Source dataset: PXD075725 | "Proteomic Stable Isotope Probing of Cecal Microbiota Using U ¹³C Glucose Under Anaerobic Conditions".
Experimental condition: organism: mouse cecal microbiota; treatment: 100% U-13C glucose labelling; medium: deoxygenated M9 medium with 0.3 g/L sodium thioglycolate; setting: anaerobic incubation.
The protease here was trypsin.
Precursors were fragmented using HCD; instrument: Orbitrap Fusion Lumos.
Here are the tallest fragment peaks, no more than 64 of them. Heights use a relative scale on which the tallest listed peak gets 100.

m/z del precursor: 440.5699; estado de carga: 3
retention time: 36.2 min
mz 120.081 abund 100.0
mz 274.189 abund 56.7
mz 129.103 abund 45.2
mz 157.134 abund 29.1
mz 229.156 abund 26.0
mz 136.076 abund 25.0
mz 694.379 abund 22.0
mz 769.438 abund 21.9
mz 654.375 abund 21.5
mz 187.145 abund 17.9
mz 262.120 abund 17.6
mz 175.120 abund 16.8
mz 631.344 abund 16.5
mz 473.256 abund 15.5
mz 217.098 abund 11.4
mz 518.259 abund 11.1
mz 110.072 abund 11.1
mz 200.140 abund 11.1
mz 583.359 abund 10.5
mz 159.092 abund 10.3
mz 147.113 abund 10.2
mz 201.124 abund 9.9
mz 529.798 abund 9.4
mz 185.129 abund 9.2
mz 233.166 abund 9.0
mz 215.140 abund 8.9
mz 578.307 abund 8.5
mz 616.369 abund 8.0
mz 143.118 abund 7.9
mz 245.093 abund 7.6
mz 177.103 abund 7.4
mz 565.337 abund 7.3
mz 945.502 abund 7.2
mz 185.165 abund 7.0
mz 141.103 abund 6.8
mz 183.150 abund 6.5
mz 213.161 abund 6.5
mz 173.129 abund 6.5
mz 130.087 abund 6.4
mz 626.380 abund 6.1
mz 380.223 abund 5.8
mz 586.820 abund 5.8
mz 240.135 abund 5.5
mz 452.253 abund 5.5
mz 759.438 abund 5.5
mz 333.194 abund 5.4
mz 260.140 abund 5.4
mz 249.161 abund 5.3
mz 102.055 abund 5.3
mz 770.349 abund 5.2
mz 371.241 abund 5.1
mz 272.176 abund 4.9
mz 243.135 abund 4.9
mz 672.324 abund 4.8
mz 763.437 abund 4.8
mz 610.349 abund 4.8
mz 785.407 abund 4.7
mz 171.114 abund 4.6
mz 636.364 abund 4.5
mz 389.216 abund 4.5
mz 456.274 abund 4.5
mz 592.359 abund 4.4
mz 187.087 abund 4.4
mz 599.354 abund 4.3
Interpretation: FNIGEKLEDVR
Reliability: 0.99
Modifications: none
Elemental formula: C58H94N16O19
Calculated monoisotopic mass: 1318.6881 Da
Share of listed intensity explained: 38%
Bonds covered: 9 of 10
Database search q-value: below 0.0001
Observed mass: 1318.688 Da
Fragment assignments:
* 102.06 = immonium E
* 120.08 = immonium F
* 175.12 = y1+
* 245.09 = b2-NH3+
* 262.12 = b2+
* 274.19 = y2+
* 380.22 = y6++
* 389.22 = y3+
* 473.26 = y8++
* 518.26 = y4+
* 529.80 = y9++
* 578.31 = y10-NH3++
* 586.82 = y10++
* 631.34 = y5+
* 759.44 = y6+
* 945.50 = y8+